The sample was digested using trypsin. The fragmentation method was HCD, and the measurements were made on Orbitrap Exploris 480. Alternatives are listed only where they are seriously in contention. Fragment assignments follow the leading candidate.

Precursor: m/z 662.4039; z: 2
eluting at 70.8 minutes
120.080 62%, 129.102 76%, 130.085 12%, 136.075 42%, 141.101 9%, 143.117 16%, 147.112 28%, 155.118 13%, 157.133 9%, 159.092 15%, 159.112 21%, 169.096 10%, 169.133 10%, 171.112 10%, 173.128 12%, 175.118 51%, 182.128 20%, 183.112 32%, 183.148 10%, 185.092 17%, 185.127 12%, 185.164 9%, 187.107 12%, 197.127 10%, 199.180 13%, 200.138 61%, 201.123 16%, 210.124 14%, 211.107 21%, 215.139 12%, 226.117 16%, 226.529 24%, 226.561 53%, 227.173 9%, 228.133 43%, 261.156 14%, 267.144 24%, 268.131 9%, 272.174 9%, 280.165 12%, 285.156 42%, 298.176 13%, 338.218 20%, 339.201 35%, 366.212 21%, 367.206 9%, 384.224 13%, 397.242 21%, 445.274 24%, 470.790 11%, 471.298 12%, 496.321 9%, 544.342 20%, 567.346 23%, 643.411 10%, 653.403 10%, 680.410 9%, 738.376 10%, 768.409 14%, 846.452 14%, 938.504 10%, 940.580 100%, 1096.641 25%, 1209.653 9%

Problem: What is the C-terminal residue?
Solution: Lysine (K)

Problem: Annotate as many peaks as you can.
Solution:
* 129.102 = y1-18
* 130.085 = y1-17
* 147.112 = y1
* 200.138 = a2
* 210.124 = b2-18
* 211.107 = b2-17
* 228.133 = b2
* 261.156 = y2
* 267.144 = b3-18
* 268.131 = b3-17
* 280.165 = PSI-18 internal
* 285.156 = b3
* 298.176 = PSI internal
* 366.212 = b4-18
* 384.224 = b4
* 397.242 = VPSI internal
* 445.274 = y4
* 470.790 = y9^2
* 544.342 = y5
* 567.346 = PSIVVA internal
* 643.411 = y6
* 653.403 = precursor-18^2
* 940.580 = y9

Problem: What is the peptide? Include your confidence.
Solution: QVGVPSIVVALNK
Certainty: very strong

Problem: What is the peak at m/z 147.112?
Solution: The signal at m/z 147.112 is annotated y1: the last residue (K), charge 1+.

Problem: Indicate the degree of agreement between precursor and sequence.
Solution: Since the calculated m/z is 662.4034, the error works out to +0.8 ppm.

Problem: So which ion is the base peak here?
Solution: For m/z 940.580, the assignment is y9: the last 9 residues (PSIVVALNK), charge 1+.